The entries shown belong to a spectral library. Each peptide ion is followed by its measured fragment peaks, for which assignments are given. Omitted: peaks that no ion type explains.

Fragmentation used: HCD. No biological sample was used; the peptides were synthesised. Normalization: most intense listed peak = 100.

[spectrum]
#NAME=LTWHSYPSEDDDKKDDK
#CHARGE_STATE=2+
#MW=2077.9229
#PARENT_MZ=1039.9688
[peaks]
110.07 [47] (imm(H))
129.10 [21] (y1-18)
159.09 [39] (imm(W))
225.10 [23] (int(HS))
262.14 [25] (y2)
296.15 [12] (int(WH-28))
324.15 [33] (int(WH))
377.17 [30] (y3)
388.16 [13] (int(HSY))
411.18 [12] (int(WHS))
487.25 [17] (y4-18)
505.26 [27] (y4)
510.28 [40] (a4)
538.28 [36] (b4)
607.29 [31] (b5-18)
615.34 [11] (y5-18)
625.31 [36] (b5)
633.36 [41] (y5)
659.21 [13] (int(PSEDDD))
748.39 [22] (y6)
760.38 [14] (a6)
770.36 [39] (b6-18)
788.37 [32] (b6)
830.87 [13] (y14-18^2)
831.36 [14] (y14-17^2)
839.87 [17] (y14^2)
851.89 [10] (b14^2)
863.41 [20] (y7)
909.40 [13] (b15^2)
923.89 [14] (y15-18^2)
966.91 [18] (b16^2)
978.43 [16] (y8)
1030.96 [28] (p-18^2)
1031.47 [50] (p-17^2)
1107.47 [11] (y9)
1194.52 [10] (y10)
1273.55 [16] (y11-18)
1291.57 [100] (y11)
1446.58 [11] (b12)
1454.62 [34] (y12)
1541.66 [42] (y13)
Conf.: secure, 99%